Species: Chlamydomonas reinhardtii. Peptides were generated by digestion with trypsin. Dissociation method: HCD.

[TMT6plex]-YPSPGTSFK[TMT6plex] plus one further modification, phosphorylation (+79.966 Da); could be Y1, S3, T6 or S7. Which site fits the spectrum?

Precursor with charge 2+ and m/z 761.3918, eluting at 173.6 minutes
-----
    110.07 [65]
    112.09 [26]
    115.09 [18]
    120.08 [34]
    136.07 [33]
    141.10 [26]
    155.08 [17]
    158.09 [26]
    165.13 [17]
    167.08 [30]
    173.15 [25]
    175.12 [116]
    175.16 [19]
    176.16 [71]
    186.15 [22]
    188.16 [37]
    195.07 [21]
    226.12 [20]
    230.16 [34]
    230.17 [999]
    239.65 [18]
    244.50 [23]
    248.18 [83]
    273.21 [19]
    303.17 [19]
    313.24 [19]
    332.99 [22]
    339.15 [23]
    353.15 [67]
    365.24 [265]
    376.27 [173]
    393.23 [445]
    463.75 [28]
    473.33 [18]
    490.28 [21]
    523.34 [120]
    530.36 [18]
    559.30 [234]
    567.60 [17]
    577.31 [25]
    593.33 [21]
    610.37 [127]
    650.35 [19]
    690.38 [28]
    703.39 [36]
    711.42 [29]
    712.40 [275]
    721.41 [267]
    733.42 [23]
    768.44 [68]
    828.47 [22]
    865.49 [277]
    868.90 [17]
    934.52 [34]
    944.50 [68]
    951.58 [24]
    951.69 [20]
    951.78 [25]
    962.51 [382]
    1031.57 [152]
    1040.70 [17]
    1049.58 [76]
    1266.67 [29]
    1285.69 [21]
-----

For b1 at 393.23 and b2 at 490.28, S3 gives a match and placement on Y1 gives none. Evidence: y4 at 711.42, y5 at 768.44 and y6 at 865.49. Fits S3. Does not fit T6. Take y3 at 610.37, y5 at 768.44 and y6 at 865.49: this evidence fits S3 and not S7. [TMT6plex]-YPS[Phospho]PGTSFK[TMT6plex], with S3 as the site.

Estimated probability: 0.99
What each peak is: {"imm. F": 120.08, "imm. Y": 136.07, "PG internal": 155.08, "cleaved tag": 230.17, "a1": 365.24, "y1": 376.27, "b1": 393.23, "b2": 490.28, "y2": 523.34, "b3-H3PO4": 559.30, "y3": 610.37, "y4": 711.42, "precursor-H3PO4²⁺": 712.40, "y5": 768.44, "y6": 865.49, "y7-H3PO4": 934.52, "y8-H3PO4": 1031.57}